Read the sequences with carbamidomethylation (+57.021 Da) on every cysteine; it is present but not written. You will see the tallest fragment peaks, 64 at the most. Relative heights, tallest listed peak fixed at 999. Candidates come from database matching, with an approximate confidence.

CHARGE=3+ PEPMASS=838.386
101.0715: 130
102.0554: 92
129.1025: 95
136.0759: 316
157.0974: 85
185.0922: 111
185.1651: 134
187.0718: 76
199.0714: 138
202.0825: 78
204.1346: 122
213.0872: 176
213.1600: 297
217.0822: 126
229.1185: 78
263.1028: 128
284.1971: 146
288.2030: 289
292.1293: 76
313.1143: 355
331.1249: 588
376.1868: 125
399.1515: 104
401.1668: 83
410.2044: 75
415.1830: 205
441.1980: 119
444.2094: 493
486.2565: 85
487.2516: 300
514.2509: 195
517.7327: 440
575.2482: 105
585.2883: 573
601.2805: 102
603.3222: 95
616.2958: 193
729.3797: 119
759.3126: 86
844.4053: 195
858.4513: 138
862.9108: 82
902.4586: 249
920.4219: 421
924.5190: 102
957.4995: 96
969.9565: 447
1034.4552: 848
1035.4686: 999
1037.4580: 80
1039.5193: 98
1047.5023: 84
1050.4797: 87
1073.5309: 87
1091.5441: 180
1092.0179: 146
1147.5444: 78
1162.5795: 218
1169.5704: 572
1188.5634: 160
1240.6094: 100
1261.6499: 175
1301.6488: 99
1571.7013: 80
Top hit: (+43.01)-ASEIMVDDEELAQHPATTEDIR, good
Molecular formula: C103H165N29O42S
Source protein: pre-rRNA 2'-O-ribose RNA methyltransferase FTSJ3 (FTSJ3, Q8IY81)
Species: Homo sapiens
Measured neutral mass: 2512.136 Da
Order not shown by the fragments: A1-S2, D8-Q13, P15-D20, I21-R22
Marked peaks: 288.2030 is y2+ +IR; 902.4586 is y8+; 1039.5193 is y9+ +H; 862.9108 is y15++; 920.4219 is y16++ +D; 969.9565 is y17++ +V; 1035.4686 is y18++ +M; 1092.0179 is y19++ +I; 202.0825 is b2+ +(+43.01)-AS; 331.1249 is b3+ +E; 444.2094 is b4+ +I; 575.2482 is b5+ +M; 616.2958 is y5-NH3+; 1147.5444 is y20-H2O++; 313.1143 is b3-H2O+; 101.0715 is immonium Q; 102.0554 is immonium E

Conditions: The specimen is from Homo sapiens. Sample details: material: cells; strain: 143B.TK- and its rho0 derivative (mixed); method: SILAC labelling, Q Exactive; silac mix: rho0 cells versus parental 143B.TK- cells. enzyme=trypsin. Fragmented using HCD.